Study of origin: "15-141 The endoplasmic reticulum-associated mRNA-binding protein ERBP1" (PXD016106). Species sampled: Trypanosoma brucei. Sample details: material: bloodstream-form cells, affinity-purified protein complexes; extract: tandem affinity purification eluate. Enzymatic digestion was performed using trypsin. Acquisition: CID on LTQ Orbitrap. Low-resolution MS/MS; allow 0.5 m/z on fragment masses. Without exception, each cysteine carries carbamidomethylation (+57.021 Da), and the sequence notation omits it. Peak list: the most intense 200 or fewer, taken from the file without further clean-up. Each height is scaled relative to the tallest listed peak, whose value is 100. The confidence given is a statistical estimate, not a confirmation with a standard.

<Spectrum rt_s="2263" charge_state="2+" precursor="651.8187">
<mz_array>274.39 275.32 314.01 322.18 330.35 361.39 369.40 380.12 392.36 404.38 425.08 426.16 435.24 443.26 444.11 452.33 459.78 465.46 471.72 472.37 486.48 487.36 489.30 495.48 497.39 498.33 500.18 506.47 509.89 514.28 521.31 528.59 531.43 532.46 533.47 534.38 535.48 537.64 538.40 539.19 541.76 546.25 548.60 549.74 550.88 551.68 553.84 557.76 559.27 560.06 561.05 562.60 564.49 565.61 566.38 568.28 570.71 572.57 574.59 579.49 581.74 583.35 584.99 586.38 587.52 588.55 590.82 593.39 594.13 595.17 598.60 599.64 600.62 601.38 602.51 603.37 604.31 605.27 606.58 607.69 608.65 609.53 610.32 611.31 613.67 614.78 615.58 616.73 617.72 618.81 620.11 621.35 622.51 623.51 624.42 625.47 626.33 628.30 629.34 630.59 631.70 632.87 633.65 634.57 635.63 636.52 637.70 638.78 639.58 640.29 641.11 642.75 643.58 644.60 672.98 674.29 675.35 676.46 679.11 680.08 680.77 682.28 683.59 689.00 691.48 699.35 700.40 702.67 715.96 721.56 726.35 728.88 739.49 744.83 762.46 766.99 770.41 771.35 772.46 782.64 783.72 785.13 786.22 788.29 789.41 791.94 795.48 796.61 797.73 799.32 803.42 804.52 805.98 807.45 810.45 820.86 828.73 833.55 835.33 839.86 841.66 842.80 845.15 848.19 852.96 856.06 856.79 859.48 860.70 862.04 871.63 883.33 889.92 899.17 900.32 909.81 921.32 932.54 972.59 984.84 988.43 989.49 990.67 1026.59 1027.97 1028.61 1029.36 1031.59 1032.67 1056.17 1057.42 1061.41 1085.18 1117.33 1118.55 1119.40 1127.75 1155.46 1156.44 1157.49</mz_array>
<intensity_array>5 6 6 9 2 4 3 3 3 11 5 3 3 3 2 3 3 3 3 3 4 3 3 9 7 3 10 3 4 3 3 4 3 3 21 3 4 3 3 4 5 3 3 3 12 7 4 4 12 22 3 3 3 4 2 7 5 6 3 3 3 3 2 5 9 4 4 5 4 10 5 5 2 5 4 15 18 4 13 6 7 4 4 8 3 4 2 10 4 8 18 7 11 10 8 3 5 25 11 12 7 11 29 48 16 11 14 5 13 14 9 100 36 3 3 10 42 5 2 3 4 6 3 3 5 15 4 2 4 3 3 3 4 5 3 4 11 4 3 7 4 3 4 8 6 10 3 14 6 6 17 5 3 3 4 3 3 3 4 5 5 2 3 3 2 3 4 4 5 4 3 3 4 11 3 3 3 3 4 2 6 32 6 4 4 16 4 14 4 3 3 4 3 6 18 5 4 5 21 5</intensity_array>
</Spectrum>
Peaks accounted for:
m/z 404.38: y4+
m/z 604.31: y6+ +AE
m/z 675.35: y7+ +A
m/z 803.42: y8+ +Q
m/z 989.49: y9+ +W
m/z 495.48: y9++
m/z 1118.55: y10+ +E
m/z 560.06: y10++
m/z 500.18: b4+
m/z 628.30: b5+ +Q
m/z 699.35: b6+ +A
m/z 770.41: b7+ +A
m/z 1028.61: b9+ +EE
m/z 1156.44: b11+ +GA
m/z 610.32: b5-H2O+
m/z 611.31: b5-NH3+
m/z 642.75: p-H2O++
m/z 605.27: y6+ isotope
m/z 629.34: b5+ isotope
m/z 676.46: y7+ isotope
m/z 700.40: b6+ isotope
m/z 771.35: b7+ isotope
m/z 804.52: y8+ isotope
m/z 990.67: y9+ isotope
m/z 1119.40: y10+ isotope
m/z 1157.49: b11+ isotope
ID: ALEWQAAEEGAK
P(correct): 99%
Formula: C57H87N15O20; Cleavages seen: 9 of 11; From protein: NOT1 (Tb10.70.6450, Q38C90); Location: 1333-1344; Species: Trypanosoma brucei; Residues whose order the peaks leave open: A1-L2, G10-A11